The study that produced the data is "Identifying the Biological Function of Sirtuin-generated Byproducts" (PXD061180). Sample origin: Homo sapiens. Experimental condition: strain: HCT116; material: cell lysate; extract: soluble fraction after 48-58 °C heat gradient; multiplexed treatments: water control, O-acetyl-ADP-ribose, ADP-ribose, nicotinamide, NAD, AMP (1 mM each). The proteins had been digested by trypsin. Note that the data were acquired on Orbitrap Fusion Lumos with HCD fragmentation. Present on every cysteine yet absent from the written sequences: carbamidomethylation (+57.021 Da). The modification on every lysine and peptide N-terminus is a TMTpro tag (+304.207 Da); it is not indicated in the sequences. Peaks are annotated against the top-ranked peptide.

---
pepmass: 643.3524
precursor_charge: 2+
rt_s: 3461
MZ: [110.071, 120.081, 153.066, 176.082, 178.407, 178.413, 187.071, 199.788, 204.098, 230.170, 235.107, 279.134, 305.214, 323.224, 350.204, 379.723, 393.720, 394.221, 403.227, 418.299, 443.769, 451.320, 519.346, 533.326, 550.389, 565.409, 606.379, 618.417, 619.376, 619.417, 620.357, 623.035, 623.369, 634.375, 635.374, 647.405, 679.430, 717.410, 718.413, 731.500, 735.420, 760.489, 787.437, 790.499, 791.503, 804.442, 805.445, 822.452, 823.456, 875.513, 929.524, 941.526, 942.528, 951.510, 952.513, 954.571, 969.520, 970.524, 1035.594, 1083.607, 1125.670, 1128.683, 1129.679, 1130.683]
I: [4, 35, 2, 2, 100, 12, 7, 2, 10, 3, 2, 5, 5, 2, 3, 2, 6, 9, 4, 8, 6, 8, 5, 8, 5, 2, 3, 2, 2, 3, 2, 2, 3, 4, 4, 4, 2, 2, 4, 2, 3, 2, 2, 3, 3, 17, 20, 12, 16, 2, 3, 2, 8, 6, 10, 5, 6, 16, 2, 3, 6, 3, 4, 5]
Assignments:
204.098 y2
418.299 b1
533.326 b2
634.375 b3
735.420 b4
822.452 b5
969.520 b6
187.071 y2-NH3
717.410 b4-H2O
804.442 b5-H2O
951.510 b6-H2O
606.379 a3
941.526 a6
120.081 F immonium
305.214 tag ion
Proposed peptides:
- IDTTSFLAN (0.99)
PTMs: only the fixed ones; Formula: C51[13C]7H93N11[15N]2O19; Mass error: +1.3 ppm; Share of listed intensity explained: 28%; Cleavages seen: 7 of 8; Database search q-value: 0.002; Source protein: Outer kinetochore KNL1 complex subunit KNL1 (KNL1, Q8NG31); Protein's organism: Homo sapiens; Neutral mass: 1284.690 Da; Specificity: one end was not made by the enzyme